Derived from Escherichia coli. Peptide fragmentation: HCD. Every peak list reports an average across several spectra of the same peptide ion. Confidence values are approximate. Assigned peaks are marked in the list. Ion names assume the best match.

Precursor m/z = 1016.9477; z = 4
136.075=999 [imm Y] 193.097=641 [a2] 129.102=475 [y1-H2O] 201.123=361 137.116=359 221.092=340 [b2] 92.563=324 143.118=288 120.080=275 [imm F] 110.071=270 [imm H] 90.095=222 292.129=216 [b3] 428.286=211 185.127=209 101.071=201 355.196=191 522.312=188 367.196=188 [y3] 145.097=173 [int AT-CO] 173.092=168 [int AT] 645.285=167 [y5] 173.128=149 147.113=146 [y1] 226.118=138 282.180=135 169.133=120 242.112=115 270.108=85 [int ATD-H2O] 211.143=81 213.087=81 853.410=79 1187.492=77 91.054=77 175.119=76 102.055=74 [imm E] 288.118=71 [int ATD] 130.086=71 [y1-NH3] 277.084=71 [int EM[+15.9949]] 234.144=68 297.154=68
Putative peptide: GYATDIEM[+15.9949]IGIEDGIVEFHRN[+0.9840]N[+0.9840]ETTSCKYDYDGYK (0.60)